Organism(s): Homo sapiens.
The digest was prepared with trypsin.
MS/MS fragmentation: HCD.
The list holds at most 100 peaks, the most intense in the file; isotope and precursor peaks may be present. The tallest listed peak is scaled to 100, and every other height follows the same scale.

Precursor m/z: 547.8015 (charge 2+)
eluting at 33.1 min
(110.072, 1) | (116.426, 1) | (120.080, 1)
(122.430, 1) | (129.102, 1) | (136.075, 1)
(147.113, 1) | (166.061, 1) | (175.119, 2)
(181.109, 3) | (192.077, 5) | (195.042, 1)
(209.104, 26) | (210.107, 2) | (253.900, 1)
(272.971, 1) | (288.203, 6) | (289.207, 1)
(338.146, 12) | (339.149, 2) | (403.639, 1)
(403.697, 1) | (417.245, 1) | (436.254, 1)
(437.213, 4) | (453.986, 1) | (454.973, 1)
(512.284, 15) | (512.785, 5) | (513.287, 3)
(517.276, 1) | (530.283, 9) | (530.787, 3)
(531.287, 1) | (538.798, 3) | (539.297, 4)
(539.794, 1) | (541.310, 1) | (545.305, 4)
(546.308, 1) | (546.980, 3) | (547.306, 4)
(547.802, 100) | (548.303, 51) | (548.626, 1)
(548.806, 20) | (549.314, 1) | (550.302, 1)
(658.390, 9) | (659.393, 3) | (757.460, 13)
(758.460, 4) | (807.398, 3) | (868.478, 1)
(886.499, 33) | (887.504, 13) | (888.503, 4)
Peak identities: 175.119 y1 +R, 288.203 y2 +L, 417.245 y3 +E, 545.305 y4 +Q, 658.390 y5 +L, 757.460 y6 +V, 886.499 y7 +E, 512.284 y8++ +H, 209.104 b2 +AH, 338.146 b3 +E, 437.213 b4 +V, 550.302 b5 +L, 807.398 b7 +QE, 181.109 a2, 538.798 precursor-H2O++, 547.802 precursor++, 110.072 imm. H, 210.107 b2 M+1, 289.207 y2 M+1, 339.149 b3 M+1, 512.785 y8++ M+1, 513.287 y8++ M+2, 546.308 y4 M+1, 548.303 precursor++ M+1, 548.806 precursor++ M+2, 659.393 y5 M+1, 758.460 y6 M+1, 887.504 y7 M+1, 888.503 y7 M+2
Assignment: AHEVLQELR
How sure: 0.99
Competing matches: none found
Monoisotopic mass: 1093.5880 Da
Precursor mass error: +0.4 ppm
Cleavages seen: 8 of 8
Stretches of unproven order: none